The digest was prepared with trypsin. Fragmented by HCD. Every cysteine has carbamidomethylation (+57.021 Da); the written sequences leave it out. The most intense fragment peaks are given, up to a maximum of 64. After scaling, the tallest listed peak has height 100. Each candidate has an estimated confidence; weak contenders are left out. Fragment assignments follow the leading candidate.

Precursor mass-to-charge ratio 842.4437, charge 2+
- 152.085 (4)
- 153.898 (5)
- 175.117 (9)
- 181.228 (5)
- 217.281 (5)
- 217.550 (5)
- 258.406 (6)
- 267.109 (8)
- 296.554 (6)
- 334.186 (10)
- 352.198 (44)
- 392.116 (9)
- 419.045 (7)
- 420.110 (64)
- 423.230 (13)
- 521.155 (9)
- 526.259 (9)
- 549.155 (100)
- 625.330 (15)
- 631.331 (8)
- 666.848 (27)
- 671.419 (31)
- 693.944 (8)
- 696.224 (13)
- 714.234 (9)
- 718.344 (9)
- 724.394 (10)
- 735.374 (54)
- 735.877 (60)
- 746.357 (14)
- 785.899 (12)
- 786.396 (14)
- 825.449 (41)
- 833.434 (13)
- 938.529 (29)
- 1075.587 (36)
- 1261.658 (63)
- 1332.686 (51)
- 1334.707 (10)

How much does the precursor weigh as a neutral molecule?
The expression (m/z − 1.00728) × 2 evaluates to 1682.873 Da.

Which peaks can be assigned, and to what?
  1261.658 y11
  735.877 y13^2 M+1
  735.374 y13^2
  1332.686 y12
  352.198 b3
  825.449 y7
  1075.587 y9
  938.529 y8
  666.848 y12^2
  625.330 y5
  786.396 y14^2 M+1
  746.357 b7
  423.230 b4
  833.434 p-H2O^2
  785.899 y14^2
  334.186 b3-H2O
  724.394 y6
  526.259 y4
  175.117 y1
  631.331 y11^2
  267.109 int EH

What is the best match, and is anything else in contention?
ITHAGEHITVVTYSR
Conf.: firm

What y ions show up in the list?
y1, y4, y5, y6, y7, y8, y9, y11, y12, y13 and y14.

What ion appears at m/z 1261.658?
m/z 1261.658 is y11: the last 11 residues (GEHITVVTYSR), charge 1+.

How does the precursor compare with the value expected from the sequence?
The expected m/z is 842.4443, making the error -0.7 ppm.

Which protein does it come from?
3-methyl-2-oxobutanoate dehydrogenase (2-methylpropanoyl-transferring) (B9G79_13730, A0A1Z3NAU4, Bdellovibrio bacteriovorus), residues 220 to 234; it is shared, with other genes numbering 1.